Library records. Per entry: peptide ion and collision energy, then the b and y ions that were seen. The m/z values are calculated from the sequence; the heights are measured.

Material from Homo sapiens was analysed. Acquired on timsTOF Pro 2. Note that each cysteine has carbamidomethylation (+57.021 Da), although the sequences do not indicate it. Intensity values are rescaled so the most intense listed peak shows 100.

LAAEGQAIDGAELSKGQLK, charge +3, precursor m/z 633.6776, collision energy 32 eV
256.166	16	b3
260.197	8	y2
287.190	11	y5++
385.208	10	b4
442.230	8	b5
445.277	20	y4
515.798	13	y10++
570.288	13	b6
573.312	26	y11++
573.372	13	y5
629.854	25	y12++
641.325	12	b7
660.404	21	y6
665.372	19	y13++
729.402	19	y14++
754.409	13	b8
757.912	54	y15++
773.488	4	y7
820.418	8	b17++
822.434	24	y16++
857.952	100	y17++
869.436	12	b9
893.471	32	y18++
902.531	5	y8
926.458	5	b10
973.568	13	y9
1030.589	16	y10
1126.537	9	b12
1145.616	11	y11
1258.700	6	y12
1329.737	2	y13

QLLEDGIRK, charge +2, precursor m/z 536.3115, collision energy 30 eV
242.150	21	b2
303.214	11	y2
355.234	16	b3
416.298	11	y3
473.319	24	y4
484.277	12	b4
588.346	19	y5
599.304	10	b5
717.389	56	y6
769.409	15	b7
830.473	100	y7
925.510	11	b8
943.557	13	y8

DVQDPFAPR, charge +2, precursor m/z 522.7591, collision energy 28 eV
215.103	22	b2
272.172	14	y2
343.161	22	b3
343.209	18	y3
458.188	7	b4
490.277	16	y4
587.330	100	y5
702.357	33	y6
773.346	19	b7
830.416	41	y7

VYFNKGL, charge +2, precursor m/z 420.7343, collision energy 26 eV
317.218	68	y3
431.261	39	y4
578.330	100	y5
652.345	72	b5
709.367	28	b6
741.393	100	y6

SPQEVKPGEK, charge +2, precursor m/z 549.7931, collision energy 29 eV
313.151	29	b3
333.177	46	y3
430.230	89	y4
442.193	93	b4
541.262	78	b5
558.325	60	y5
657.393	46	y6
786.436	100	y7
914.494	18	y8
952.473	29	b9
1011.547	22	y9

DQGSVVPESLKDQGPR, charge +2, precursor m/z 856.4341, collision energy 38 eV
388.146	50	b4
457.252	10	y4
487.215	48	b5
572.279	36	y5
586.283	100	b6
1126.585	50	y10
1225.654	30	y11

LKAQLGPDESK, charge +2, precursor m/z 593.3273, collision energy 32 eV
234.145	43	y2
313.223	48	b3
363.187	30	y3
441.282	8	b4
554.366	53	b5
575.267	43	y5
611.388	19	b6
632.289	96	y6
708.440	16	b7
745.373	74	y7
823.467	40	b8
873.431	36	y8
944.468	100	y9
952.510	29	b9
1039.542	25	b10
1072.563	7	y10

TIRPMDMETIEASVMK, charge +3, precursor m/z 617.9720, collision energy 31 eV
278.153	19	y2
357.684	20	b6++
371.240	17	b3
377.222	11	y3
389.212	27	y7++
423.204	26	b7++
439.736	23	y8++
464.254	21	y4
487.725	28	b8++
504.258	36	y9++
535.291	39	y5
538.249	12	b9++
569.778	17	y10++
594.791	15	b10++
599.333	23	b5
659.312	11	b11++
664.333	100	y6
694.831	14	b12++
714.360	96	b6
741.338	13	y13++
777.417	39	y7
819.388	14	y14++
845.401	58	b7
853.402	18	b15++
875.930	11	y15++
878.465	66	y8
974.443	39	b8
1007.508	13	y9
1075.491	17	b9
1188.575	11	b10
1253.575	9	y11

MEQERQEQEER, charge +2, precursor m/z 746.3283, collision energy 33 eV
518.192	68	b4
561.263	85	y4
674.293	31	b5
690.305	90	y5
802.351	100	b6
818.364	16	y6
931.394	78	b7
1059.452	15	b8
1188.495	34	b9

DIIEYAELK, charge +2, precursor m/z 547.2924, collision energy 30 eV
229.118	26	b2
260.197	21	y2
389.239	15	y3
460.277	55	y4
471.245	37	b4
623.340	45	y5
634.308	12	b5
705.345	17	b6
752.383	100	y6
865.467	58	y7

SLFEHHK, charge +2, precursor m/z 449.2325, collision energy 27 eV
201.123	39	b2
284.172	58	y2
348.192	47	b3
421.231	81	y3
550.273	96	y4
614.293	30	b5
697.342	100	y5
751.352	52	b6
810.426	23	y6

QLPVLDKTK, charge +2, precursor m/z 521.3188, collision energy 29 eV
242.150	5	b2
248.160	4	y2
339.203	2	b3
376.255	4	y3
491.282	4	y4
551.355	2	b5
604.366	30	y5
703.435	10	y6
800.488	100	y7
895.525	2	b8
913.572	3	y8

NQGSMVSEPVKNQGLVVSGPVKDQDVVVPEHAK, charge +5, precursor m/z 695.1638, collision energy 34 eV
243.109	72	b2
355.209	49	y3
518.203	59	b5
561.301	61	y10++
581.304	64	y5
617.271	12	b6
636.306	64	b12++
680.373	48	y6
682.862	53	y12++
700.335	45	b13++
728.846	100	b14++
779.441	38	y7
780.923	46	y14++
785.388	25	b15++
809.433	61	y15++
833.346	10	b8
834.922	81	b16++
852.949	63	y16++
902.484	71	y17++
952.018	32	y18++
993.536	59	y9
1029.467	44	b10
1037.071	66	y20++
1157.562	46	b11
1297.648	44	b25++
1347.182	56	b26++